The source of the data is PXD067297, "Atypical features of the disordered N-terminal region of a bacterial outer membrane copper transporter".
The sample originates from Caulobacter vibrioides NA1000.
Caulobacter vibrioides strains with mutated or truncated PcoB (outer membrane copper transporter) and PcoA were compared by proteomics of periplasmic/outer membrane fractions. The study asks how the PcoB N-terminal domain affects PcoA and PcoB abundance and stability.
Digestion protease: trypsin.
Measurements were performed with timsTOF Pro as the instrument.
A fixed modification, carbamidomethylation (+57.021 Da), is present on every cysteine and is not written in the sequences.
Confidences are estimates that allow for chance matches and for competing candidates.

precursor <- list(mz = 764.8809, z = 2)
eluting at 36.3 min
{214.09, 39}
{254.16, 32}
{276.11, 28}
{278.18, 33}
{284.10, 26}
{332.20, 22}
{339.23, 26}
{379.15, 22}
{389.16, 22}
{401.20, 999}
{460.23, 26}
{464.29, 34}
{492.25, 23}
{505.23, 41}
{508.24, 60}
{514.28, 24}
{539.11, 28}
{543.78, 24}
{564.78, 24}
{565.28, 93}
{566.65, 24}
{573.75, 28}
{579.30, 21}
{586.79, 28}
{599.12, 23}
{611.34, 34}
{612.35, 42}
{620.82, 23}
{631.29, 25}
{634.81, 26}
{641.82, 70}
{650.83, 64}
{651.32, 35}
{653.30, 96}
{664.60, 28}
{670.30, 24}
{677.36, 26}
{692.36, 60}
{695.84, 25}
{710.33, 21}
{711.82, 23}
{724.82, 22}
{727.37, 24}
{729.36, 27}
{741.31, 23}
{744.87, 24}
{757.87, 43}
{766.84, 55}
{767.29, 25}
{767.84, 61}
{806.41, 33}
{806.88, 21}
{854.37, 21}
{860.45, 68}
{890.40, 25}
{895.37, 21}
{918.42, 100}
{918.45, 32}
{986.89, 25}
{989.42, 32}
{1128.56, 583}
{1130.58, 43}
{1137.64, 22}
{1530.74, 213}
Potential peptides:
#1 HMHVQGDLPIPGVE (0.80)
Precursor neutral mass: 1527.747 Da
Matched peaks:
mz,ion
401.20,y4
464.29,internal PIPGV
505.23,b4
508.24,b9^2
514.28,y5
564.78,b10^2
611.34,y6
641.82,b12^2
918.42,b8
1128.56,b10